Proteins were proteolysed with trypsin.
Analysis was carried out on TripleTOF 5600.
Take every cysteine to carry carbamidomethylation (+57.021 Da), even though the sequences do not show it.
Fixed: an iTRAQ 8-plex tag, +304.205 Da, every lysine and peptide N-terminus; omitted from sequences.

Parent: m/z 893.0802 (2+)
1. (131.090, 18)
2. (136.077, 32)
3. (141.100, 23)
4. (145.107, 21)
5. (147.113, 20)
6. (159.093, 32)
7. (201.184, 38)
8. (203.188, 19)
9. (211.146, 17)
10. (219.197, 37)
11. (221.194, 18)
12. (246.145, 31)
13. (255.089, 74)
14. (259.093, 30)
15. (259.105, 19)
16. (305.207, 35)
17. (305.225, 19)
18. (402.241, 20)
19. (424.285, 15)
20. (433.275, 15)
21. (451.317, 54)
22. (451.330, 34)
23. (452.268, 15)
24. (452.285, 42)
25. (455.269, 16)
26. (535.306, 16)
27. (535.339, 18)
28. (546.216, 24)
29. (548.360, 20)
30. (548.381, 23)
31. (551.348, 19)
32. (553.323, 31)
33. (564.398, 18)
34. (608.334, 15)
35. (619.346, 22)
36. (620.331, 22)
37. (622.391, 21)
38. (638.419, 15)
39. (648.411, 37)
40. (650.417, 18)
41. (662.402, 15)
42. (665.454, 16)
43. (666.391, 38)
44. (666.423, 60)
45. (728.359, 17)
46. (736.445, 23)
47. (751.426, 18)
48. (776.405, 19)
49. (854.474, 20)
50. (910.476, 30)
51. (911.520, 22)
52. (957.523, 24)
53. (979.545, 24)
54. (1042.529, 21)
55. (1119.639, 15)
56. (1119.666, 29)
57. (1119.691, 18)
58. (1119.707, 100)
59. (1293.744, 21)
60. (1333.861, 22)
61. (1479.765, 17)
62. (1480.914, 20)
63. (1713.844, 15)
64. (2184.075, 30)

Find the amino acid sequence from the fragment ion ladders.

For the precursor at m/z 893.0802 in charge state 2+, the neutral mass is 1784.146 Da.

y-ion series, C-terminus onward, starting at 19.018 (water plus a proton):
y1 451.317: +432.299 = K(+304.21)
y2 564.398: +113.081 = L/I
y3 665.454: +101.056 = T
y(n) 1119.707: +454.253 = a gap (residues unknown)
Difference between MH+ and the last y ion: 665.45 = a gap (residues unknown)

The b series goes from the N-terminus, and its starting value is a proton (1.007):
b1 452.285: +451.278 = F with the terminal +304.21
b2 553.323: +101.038 = T
b3 666.423: +113.100 = L/I

Combined: FTL[gap 454.253]TLK. These steps give only the mass of each gap. I and L are not distinguished.

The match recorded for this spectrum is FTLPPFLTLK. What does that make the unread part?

454.253: PPFL, 454.258 by calculation
Peptide mass: 1784.106 Da (calculated).

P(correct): 99%
Matched peaks:
  1119.71 y7
  666.42 b3
  451.32 y1
  452.29 b1
  648.41 b3-H2O
  553.32 b2
  1333.86 y9
  551.35 y7-H2O²⁺
  564.40 y2
  455.27 internal LPPF
  665.45 y3
  424.29 a1
  638.42 a3